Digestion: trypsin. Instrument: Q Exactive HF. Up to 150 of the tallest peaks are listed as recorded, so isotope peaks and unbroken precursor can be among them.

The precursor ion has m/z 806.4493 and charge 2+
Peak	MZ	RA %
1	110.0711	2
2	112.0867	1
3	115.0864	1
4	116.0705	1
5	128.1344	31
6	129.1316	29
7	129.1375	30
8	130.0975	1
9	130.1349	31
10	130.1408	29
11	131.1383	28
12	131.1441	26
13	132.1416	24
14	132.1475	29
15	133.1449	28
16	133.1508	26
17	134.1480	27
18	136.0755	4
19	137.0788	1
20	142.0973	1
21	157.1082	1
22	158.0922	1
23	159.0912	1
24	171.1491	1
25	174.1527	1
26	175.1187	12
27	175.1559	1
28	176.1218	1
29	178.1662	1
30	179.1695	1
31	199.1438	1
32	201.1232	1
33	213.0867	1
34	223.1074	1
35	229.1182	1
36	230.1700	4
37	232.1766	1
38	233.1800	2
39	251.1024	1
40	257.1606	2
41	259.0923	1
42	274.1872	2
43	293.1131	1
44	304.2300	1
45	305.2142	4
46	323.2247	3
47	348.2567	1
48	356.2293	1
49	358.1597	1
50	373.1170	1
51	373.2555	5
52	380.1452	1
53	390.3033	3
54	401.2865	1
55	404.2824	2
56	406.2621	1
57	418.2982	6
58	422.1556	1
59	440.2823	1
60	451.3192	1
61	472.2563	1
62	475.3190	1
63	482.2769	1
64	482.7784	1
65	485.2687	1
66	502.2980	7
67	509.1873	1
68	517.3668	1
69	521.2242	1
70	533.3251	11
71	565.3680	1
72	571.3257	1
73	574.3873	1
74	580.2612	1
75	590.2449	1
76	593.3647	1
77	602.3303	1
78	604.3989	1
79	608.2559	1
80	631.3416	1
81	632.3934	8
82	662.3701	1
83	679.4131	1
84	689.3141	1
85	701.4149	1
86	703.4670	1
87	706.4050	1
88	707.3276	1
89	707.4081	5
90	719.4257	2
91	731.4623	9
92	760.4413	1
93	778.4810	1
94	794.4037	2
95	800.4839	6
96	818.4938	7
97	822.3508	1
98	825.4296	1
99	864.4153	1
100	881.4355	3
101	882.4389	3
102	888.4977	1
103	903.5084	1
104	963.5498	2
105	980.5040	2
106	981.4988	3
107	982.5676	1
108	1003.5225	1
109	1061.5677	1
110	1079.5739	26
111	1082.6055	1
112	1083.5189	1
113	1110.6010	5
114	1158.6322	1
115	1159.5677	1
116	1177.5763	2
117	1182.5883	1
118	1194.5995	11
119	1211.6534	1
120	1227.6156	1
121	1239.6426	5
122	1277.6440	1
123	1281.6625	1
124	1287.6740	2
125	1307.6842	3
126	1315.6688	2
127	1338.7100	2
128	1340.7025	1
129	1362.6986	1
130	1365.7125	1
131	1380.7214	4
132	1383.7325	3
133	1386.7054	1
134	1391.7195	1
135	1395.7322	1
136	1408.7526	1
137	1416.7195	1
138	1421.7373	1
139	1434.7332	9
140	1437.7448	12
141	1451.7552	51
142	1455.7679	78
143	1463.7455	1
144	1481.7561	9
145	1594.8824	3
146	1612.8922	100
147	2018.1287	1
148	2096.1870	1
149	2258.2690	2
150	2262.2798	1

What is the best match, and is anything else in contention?
(+304.21)-LDVVSYEEVVR (prob. 99%)

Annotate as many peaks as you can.
112.0867: R-NH3 immonium, 128.1344: reporter ion, 129.1316: reporter ion, 129.1375: reporter ion, 130.1349: reporter ion, 130.1408: reporter ion, 131.1383: reporter ion, 131.1441: reporter ion, 132.1416: reporter ion, 132.1475: reporter ion, 133.1449: reporter ion, 133.1508: reporter ion, 134.1480: reporter ion, 136.0755: Y immonium, 137.0788: Y immonium isotope, 157.1082: y1-H2O, 158.0922: y1-NH3, 175.1187: y1, 176.1218: y1 isotope, 257.1606: y2-NH3, 274.1872: y2, 305.2142: tag ion, 356.2293: y3-NH3, 358.1597: internal EEV, 373.2555: y3, 380.1452: internal SYE, 390.3033: a1, 418.2982: b1, 422.1556: internal YEE, 485.2687: y4-NH3, 502.2980: y4, 509.1873: internal SYEE, 521.2242: internal YEEV, 533.3251: b2, 604.3989: a3, 631.3416: y5, 632.3934: b3, 703.4670: a4, 731.4623: b4, 794.4037: y6, 800.4839: b5-H2O, 818.4938: b5, 864.4153: y7-NH3, 881.4355: y7, 882.4389: y7 isotope, 963.5498: b6-H2O, 980.5040: y8, 981.4988: y8 isotope, 1061.5677: y9-H2O, 1079.5739: y9, 1082.6055: a7, 1110.6010: b7, 1177.5763: y10-NH3, 1194.5995: y10, 1211.6534: a8, 1239.6426: b8, 1338.7100: b9

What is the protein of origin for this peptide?
55 kDa erythrocyte membrane protein (Mpp1, Q6F6B2), residues 267 to 277; the same sequence is also encoded elsewhere (other genes: 1).

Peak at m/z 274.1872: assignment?
The m/z 274.1872 peak is y2, meaning the last 2 residues (VR), charge 1+.

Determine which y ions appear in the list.
y1, y2, y3, y4, y5, y6, y7, y8, y9 and y10.

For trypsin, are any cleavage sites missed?
No missed sites.